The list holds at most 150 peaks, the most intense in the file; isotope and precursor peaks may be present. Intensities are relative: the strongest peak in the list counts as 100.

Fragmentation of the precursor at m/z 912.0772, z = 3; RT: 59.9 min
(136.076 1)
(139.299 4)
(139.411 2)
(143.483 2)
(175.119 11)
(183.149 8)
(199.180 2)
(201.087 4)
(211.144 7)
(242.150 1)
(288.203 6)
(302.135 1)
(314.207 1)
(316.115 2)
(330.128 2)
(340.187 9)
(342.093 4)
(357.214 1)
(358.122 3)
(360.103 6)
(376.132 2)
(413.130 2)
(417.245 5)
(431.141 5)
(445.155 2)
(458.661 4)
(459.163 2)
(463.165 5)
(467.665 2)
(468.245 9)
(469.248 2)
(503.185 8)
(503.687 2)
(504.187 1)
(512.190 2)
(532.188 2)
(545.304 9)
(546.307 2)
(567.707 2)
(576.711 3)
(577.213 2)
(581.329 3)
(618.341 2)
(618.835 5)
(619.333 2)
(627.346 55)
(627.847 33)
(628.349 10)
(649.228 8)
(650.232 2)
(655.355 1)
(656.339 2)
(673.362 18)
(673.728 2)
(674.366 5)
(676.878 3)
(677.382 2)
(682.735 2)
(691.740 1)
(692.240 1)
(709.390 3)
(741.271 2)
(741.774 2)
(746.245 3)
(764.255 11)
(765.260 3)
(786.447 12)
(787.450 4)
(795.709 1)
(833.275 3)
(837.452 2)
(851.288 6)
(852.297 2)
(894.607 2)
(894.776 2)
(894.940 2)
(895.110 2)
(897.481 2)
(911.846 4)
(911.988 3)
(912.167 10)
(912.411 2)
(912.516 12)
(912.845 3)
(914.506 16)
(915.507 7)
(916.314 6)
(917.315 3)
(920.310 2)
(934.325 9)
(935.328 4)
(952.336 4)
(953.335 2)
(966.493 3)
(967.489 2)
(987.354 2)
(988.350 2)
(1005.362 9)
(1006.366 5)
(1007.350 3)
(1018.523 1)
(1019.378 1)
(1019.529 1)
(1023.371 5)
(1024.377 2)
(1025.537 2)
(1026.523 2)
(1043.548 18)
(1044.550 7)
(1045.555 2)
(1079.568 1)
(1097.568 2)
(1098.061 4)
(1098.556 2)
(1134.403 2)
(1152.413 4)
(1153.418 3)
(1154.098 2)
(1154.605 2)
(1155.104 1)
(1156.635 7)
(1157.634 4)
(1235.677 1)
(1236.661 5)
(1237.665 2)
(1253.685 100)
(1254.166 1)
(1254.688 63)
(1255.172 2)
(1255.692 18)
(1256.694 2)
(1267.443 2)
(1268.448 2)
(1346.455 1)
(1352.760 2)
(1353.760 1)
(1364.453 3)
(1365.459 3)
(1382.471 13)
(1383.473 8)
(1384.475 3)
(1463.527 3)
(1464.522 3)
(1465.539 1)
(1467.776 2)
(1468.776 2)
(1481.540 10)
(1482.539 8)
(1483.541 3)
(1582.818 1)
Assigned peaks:
  175.119 y1
  288.203 y2
  417.245 y3
  545.304 y4
  673.362 y5
  786.447 y6
  914.506 y7
  1043.548 y8
  1156.635 y9
  1253.685 y10
  627.346 y10^2+
  1352.760 y11
  676.878 y11^2+
  1467.776 y12
  1582.818 y13
  376.132 b2
  463.165 b3
  649.228 b5
  764.255 b6
  851.288 b7
  952.336 b8
  1023.371 b9
  1152.413 b10
  1267.443 b11
  1382.471 b12
  1481.540 b13
  655.355 y5-H2O
  656.339 y5-NH3
  897.481 y7-NH3
  1025.537 y8-H2O
  1026.523 y8-NH3
  1235.677 y10-H2O
  1236.661 y10-NH3
  618.341 y10-H2O^2+
  618.835 y10-NH3^2+
  358.122 b2-H2O
  445.155 b3-H2O
  746.245 b6-H2O
  833.275 b7-H2O
  934.325 b8-H2O
  1005.362 b9-H2O
  1134.403 b10-H2O
  1364.453 b12-H2O
  1463.527 b13-H2O
  183.149 internal PL-CO
  201.087 internal AE
  211.144 internal PL
  242.150 internal QI
  302.135 internal TAE
  316.115 internal AED
  330.128 internal DDV
  340.187 internal PLE
  342.093 internal EDD-H2O
  360.103 internal EDD
  431.141 internal AEDD
  468.245 internal PLEQ
  581.329 internal PLEQI
  709.390 internal PLEQIQ
  469.248 internal PLEQ isotope
  546.307 y4 isotope
  619.333 y10-NH3^2+ isotope
  627.847 y10^2+ isotope
  628.349 y10^2+ 2nd isotope
  650.232 b5 isotope
  674.366 y5 isotope
  677.382 y11^2+ isotope
  765.260 b6 isotope
  787.450 y6 isotope
  852.297 b7 isotope
  915.507 y7 isotope
  935.328 b8-H2O isotope
  953.335 b8 isotope
  1006.366 b9-H2O isotope
  1024.377 b9 isotope
  1044.550 y8 isotope
  1045.555 y8 2nd isotope
  1153.418 b10 isotope
  1157.634 y9 isotope
  1237.665 y10-NH3 isotope
  1254.688 y10 isotope
  1255.692 y10 2nd isotope
  1256.694 y10 3rd isotope
  1268.448 b11 isotope
  1353.760 y11 isotope
  1365.459 b12-H2O isotope
  1383.473 b12 isotope
  1384.475 b12 2nd isotope
  1464.522 b13-H2O isotope
  1468.776 y12 isotope
  1482.539 b13 isotope
  1483.541 b13 2nd isotope
Match: (ac)-M(ox)WSGEDSTAEDDVPLEQIQQEIR
How sure: about even
Next best: (ac)-MW(ox)SGEDSTAEDDVPLEQIQQEIR [less likely]
Neutral mass: 2733.210 Da

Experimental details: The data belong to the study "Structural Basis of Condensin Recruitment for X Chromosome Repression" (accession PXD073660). Sample organism: Caenorhabditis elegans. Sample conditions: treatment: BS3 cross-linking; dose: 0.5 mM BS3; extract: in-gel trypsin digest of cross-linked bands. Digestion enzyme: trypsin. MS/MS acquired on Orbitrap Ascend.